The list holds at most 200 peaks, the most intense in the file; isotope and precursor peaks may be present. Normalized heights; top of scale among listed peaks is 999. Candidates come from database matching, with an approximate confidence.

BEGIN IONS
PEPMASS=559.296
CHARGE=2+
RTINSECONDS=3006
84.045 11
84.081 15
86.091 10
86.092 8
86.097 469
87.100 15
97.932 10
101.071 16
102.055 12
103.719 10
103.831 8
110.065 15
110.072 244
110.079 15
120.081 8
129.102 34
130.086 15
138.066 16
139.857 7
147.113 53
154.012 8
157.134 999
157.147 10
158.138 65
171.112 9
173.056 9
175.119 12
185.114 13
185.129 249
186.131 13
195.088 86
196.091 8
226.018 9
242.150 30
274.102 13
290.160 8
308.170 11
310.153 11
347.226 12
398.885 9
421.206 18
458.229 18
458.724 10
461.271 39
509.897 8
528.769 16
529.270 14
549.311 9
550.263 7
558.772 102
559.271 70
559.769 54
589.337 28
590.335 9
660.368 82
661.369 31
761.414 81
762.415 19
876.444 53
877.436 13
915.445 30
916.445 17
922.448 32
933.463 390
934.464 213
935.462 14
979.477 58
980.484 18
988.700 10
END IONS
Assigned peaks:
  147.11 y1
  347.23 y3
  461.27 y4
  589.34 y5
  660.37 y6
  761.41 y7
  876.44 y8
  933.46 y9
  185.13 b2
  242.15 b3
  458.23 b5
  129.10 y1-H2O
  130.09 y1-NH3
  915.45 y9-H2O
  458.72 y9-NH3++
  157.13 a2
  171.11 internal IG
  173.06 internal GN[Deamidated]
  274.10 internal GN[Deamidated]T
  84.05 imm. Q-NH3
  84.08 imm. K-NH3
  86.10 imm. L/I
  101.07 imm. Q
  87.10 imm. L/I M+1
  158.14 a2 M+1
  186.13 b2 M+1
  590.34 y5 M+1
  661.37 y6 M+1
  762.42 y7 M+1
  916.45 y9-H2O M+1
  934.46 y9 M+1
  935.46 y9 M+2
Putative peptide: AIGN[Deamidated]TAQNSLK (firm)
Modifications: deamidation on N4 | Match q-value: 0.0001 | Neutral mass: 1116.577 Da | Stretches of unproven order: A1-I2, S9-L10

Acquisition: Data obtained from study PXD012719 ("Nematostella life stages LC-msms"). The biological material was derived from Nematostella vectensis. Proteolytic enzyme: trypsin. The instrument in this experiment was Q Exactive; ions were fragmented by HCD.